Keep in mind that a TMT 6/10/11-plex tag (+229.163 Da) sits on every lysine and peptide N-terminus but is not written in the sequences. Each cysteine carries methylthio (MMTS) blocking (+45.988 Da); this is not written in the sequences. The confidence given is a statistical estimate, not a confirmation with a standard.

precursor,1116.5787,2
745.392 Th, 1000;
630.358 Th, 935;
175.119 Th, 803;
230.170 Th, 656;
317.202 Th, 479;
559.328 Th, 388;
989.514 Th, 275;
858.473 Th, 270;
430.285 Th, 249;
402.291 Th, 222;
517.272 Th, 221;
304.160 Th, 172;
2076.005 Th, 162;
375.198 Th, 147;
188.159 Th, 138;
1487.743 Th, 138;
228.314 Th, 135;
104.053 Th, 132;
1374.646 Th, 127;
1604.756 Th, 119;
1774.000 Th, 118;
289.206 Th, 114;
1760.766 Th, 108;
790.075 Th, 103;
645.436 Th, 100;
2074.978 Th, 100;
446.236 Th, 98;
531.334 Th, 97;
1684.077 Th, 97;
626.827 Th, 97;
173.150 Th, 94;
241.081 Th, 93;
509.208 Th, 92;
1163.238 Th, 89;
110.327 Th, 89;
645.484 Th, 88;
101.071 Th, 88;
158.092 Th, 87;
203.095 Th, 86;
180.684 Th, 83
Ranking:
- SLEADLMQLQEDLAAAER (confidence 98%)
Modifications: only the fixed ones; Error: +5.5 ppm; Share of listed intensity explained: 63%; Backbone bonds with an ion: 11 of 17; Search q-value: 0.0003
Assignments:
175.119,y1
304.160,y2
375.198,y3
446.236,y4
517.272,y5
317.202,b1
430.285,b2
559.328,b3
745.392,b5
858.473,b6
989.514,b7
158.092,y1-NH3
289.206,a1
402.291,a2
531.334,a3
101.071,imm(Q)
104.053,imm(M)
230.170,whole tag

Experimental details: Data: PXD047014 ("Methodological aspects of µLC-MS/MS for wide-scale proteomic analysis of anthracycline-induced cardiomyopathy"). Material from Oryctolagus cuniculus was analysed. Sample conditions: strain: New Zealand White; material: left ventricular myocardium; tmt channels: daunorubicin-treated and saline control, 3 animals each. Proteins were digested with trypsin. Acquisition details: instrument Q Exactive, fragmentation HCD.